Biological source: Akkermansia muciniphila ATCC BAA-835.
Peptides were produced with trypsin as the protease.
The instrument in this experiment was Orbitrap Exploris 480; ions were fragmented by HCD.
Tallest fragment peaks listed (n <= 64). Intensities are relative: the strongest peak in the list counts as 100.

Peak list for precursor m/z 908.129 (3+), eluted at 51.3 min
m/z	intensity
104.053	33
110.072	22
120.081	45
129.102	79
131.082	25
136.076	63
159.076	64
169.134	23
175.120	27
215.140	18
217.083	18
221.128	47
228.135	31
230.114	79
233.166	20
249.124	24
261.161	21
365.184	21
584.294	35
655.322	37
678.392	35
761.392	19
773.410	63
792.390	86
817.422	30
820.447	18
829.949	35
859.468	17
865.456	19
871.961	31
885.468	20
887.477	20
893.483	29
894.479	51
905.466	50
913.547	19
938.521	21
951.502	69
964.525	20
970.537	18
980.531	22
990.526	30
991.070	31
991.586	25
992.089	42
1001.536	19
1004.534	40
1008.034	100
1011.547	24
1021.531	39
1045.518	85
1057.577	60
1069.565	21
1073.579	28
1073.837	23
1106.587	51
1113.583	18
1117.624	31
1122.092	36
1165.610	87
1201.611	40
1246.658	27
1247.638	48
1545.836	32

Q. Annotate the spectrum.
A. y1 +R 175.120 | y5 584.294 | y6 +A 655.322 | y7 +H 792.390 | y8 +L 905.466 | y9 +V 1004.534 | y10 +L 1117.624 | y11 +E 1246.658 | y14 +GEL 1545.836 | y14^2+ 773.410 | y15^2+ +I 829.949 | y16^2+ +E 894.479 | y17^2+ +N 951.502 | y18^2+ +L 1008.034 | y19^2+ +V 1057.577 | y20^2+ +E 1122.092 | y21^2+ +S 1165.610 | b2 +SA 159.076 | b3 +A 230.114 | y8-H2O 887.477 | y16-H2O^2+ 885.468 | y20-NH3^2+ 1113.583 | a2 131.082 | int(SE) 217.083 | int(LN) 228.135 | imm(H) 110.072 | imm(Y) 136.076

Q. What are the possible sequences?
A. SAAYSEVLNEIGELELVLHAHNSAR
Certainty: 99%
Alternatives: n/a

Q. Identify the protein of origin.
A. ABC transporter related (Amuc_1027, B2UQW8), residues 114 to 138.

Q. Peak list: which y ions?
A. y1, y5, y6, y7, y8, y9, y10, y11, y14, y15, y16, y17, y18, y19, y20 and y21.

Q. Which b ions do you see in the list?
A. b2 and b3.